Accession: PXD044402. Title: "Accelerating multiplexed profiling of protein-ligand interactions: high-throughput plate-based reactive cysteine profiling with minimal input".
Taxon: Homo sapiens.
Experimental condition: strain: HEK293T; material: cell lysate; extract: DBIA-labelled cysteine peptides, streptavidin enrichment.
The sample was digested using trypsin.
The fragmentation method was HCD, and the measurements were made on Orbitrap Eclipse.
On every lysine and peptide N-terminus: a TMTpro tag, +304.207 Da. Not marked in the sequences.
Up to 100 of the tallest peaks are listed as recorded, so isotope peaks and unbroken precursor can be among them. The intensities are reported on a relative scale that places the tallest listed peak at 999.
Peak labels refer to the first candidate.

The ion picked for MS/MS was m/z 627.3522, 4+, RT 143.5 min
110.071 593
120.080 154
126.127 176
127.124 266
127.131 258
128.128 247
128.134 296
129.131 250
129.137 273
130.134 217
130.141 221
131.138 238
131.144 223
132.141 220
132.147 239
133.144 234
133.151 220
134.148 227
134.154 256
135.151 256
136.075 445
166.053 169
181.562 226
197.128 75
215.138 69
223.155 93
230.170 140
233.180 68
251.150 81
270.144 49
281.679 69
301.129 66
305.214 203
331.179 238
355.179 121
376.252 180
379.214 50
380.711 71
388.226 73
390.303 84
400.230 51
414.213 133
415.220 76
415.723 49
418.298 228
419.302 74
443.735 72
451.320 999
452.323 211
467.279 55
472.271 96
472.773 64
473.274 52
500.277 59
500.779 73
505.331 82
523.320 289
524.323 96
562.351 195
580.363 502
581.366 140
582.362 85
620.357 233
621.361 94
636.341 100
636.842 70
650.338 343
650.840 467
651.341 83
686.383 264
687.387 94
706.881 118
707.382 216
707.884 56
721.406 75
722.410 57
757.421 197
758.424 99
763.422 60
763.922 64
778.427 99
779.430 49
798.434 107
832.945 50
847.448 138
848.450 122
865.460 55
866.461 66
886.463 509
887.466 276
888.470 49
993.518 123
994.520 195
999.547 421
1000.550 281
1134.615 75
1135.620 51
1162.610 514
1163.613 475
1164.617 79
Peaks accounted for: H immonium 110.07, F immonium 120.08, reporter ion 126.13, reporter ion 127.12, reporter ion 127.13, reporter ion 128.13, reporter ion 128.13, reporter ion 129.13, reporter ion 129.14, reporter ion 130.13, reporter ion 130.14, reporter ion 131.14, reporter ion 131.14, reporter ion 132.14, reporter ion 132.15, reporter ion 133.14, reporter ion 133.15, reporter ion 134.15, reporter ion 134.15, reporter ion 135.15, Y immonium 136.08, int. HI-CO 223.16, int. HI 251.15, y(2)-H2O^2 281.68, int. YH 301.13, whole tag 305.21, b(1) 376.25, int. LYH 414.21, int. LYH iso1 415.22, y(1) 451.32, y(1) iso1 452.32, b(2) 523.32, b(2) iso1 524.32, y(2)-H2O 562.35, y(2) 580.36, y(2) iso1 581.37, y(2) iso2 582.36, b(8)^2 650.34, b(8)^2 iso1 650.84, b(8)^2 iso2 651.34, b(3) 686.38, b(3) iso1 687.39, b(9)^2 706.88, b(4) 757.42, b(4) iso1 758.42, b(10)^2 763.42, b(10)^2 iso1 763.92, b(5) 886.46, b(5) iso1 887.47, b(5) iso2 888.47, b(6) 999.55, b(6) iso1 1000.55, a(7) 1134.62, a(7) iso1 1135.62, b(7) 1162.61, b(7) iso1 1163.61, b(7) iso2 1164.62
Peptide call: AFYAELYHIISSNLEK
Certainty: confident
Modified residues: only the fixed ones
Monoisotopic mass: 2505.3765 Da
Precursor mass error: +1.3 ppm
Intensity explained: 76%
Bond coverage: 12 of 15
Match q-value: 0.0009
From protein: Proteasome activator complex subunit 2 (PSME2, Q9UL46)
Neutral mass: 2505.380 Da